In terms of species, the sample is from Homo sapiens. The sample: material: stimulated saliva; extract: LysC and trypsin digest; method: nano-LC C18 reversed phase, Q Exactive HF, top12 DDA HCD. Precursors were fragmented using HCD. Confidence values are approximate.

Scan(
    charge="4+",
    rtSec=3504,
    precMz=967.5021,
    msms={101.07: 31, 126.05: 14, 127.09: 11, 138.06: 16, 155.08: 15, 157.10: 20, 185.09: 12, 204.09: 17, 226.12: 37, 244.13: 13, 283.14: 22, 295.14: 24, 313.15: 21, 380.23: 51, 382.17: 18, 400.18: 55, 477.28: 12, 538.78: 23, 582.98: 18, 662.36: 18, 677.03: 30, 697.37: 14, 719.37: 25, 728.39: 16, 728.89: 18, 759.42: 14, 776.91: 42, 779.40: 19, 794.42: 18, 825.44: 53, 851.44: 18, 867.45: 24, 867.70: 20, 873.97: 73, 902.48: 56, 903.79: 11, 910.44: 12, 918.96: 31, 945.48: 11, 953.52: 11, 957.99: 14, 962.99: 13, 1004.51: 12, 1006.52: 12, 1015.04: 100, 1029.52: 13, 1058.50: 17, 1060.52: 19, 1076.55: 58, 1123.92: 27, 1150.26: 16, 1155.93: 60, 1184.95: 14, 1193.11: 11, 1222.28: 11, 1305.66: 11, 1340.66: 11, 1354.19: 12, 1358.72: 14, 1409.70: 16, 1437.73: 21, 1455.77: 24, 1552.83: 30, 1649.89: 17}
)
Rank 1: SARSPPGKPQGPPPQGGNQPQGPPPPPGKPQGPPPQGGNK [90%]
Mods: none; Formula: C169H264N54O51; Mass error: +1.8 ppm; Bond coverage: 17 of 39; Organism: Homo sapiens; Precursor neutral mass: 3865.979 Da; Order not shown by the fragments: S1-R3, P5-K8, P9-P12, P14-Q15, G16-Q19, P20-Q21, P27-K29, P30-Q31, P34-K40
Explained peaks: 101.07: Q immonium, 127.09: int(PG-CO), 155.08: int(PG), 157.10: int(SP-CO), 185.09: int(SP), 226.12: int(PQ), 244.13: y2-NH3, 283.14: int(PQG), 380.23: int(PPGK), 477.28: int(PPGKP), 538.78: y11++, 582.98: y18+++, 677.03: y21+++, 697.37: y7, 728.39: y15++, 728.89: y15++ iso1, 776.91: y16++, 794.42: y8, 825.44: y17++, 851.44: y9, 873.97: y18++, 902.48: y19++, 957.99: y20-NH3++, 1006.52: y21-NH3++, 1015.04: y21++, 1029.52: y32+++, 1076.55: y11, 1155.93: y36+++, 1184.95: y37+++, 1193.11: y25++, 1305.66: y27++, 1354.19: y28++, 1358.72: y14, 1455.77: y15, 1552.83: y16, 1649.89: y17